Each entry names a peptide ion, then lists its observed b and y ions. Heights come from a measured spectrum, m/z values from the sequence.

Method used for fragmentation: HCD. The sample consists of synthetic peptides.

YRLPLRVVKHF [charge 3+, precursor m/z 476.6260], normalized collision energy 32
166.086 25% [y1] / 265.658 1% [y4 2+] / 303.145 29% [y2] / 320.172 5% [b2] / 400.250 7% [b6 2+] /
431.240 1% [y3] / 433.256 7% [b3] / 449.785 2% [y7 2+] / 498.311 2% [y8 2+] / 499.319 5% [b8 2+] /
530.309 1% [y4] / 554.853 7% [y9 2+] / 563.366 100% [b9 2+] / 629.377 1% [y5] / 631.896 12% [b10 2+] /
632.904 3% [y10 2+] / 643.393 2% [b5] / 997.631 1% [b8] / 1108.699 1% [y9] / 1125.725 1% [b9]

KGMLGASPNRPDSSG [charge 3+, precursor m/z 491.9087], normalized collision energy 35
163.071 50% [y2] / 186.124 5% [b2] / 250.103 7% [y3] / 317.164 15% [b3] / 323.173 4% [b7 2+] /
415.194 57% [y8 2+] / 430.248 19% [b4] / 462.183 9% [y5] / 487.270 41% [b5] / 506.771 19% [b10 2+] /
555.298 4% [b11 2+] / 558.307 100% [b6] / 612.811 62% [b12 2+] / 618.284 10% [y6] / 645.339 44% [b7] /
656.327 42% [b13 2+] / 699.843 14% [b14 2+] / 732.327 35% [y7] / 829.380 82% [y8] / 916.412 7% [y9]

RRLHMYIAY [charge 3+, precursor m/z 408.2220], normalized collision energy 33
157.108 1% [b2 2+] / 182.081 53% [y1] / 253.118 8% [y2] / 282.180 12% [b4 2+] / 313.210 1% [b2] /
347.700 35% [b5 2+] / 426.294 1% [b3] / 429.232 100% [b6 2+] / 485.774 35% [b7 2+] / 521.292 10% [b8 2+] /
563.352 3% [b4] / 694.393 3% [b5] / 857.456 5% [b6]